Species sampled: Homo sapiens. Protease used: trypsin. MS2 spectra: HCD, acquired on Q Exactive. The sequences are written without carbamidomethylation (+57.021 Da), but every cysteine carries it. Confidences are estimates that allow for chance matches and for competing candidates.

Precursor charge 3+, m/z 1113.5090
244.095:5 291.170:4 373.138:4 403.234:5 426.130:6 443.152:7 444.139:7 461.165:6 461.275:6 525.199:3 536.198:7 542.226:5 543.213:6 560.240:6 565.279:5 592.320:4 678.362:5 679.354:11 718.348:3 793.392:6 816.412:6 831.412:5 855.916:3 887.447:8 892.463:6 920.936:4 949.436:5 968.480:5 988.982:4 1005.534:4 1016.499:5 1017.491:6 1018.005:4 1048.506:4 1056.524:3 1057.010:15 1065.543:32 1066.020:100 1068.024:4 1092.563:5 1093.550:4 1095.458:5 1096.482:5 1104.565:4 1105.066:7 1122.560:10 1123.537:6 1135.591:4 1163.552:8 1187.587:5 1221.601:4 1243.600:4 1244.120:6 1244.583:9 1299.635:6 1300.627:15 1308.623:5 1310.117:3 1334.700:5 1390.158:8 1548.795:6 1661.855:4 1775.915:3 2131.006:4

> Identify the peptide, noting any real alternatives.
1. SGNSDVYENEIPGGQYTNLHFQ(+0.98)AHSMGLGSK | very high

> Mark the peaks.
291.170,y3
461.275,y5
592.320,y6
679.354,y7
816.412,y8
887.447,y9
1016.499,y10
1163.552,y11
1300.627,y12
988.982,y18++
1017.491,y19++
2131.006,y20
1066.020,y20++
1122.560,y21++
1244.120,y23++
1308.623,y24++
1390.158,y25++
461.165,b5
560.240,b6
1057.010,y20-H2O++
1299.635,y24-H2O++
443.152,b5-H2O
444.139,b5-NH3
542.226,b6-H2O
543.213,b6-NH3
244.095,int. EN
373.138,int. ENE

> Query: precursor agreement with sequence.
Theoretical m/z = 1113.5055, thus error = +3.2 ppm.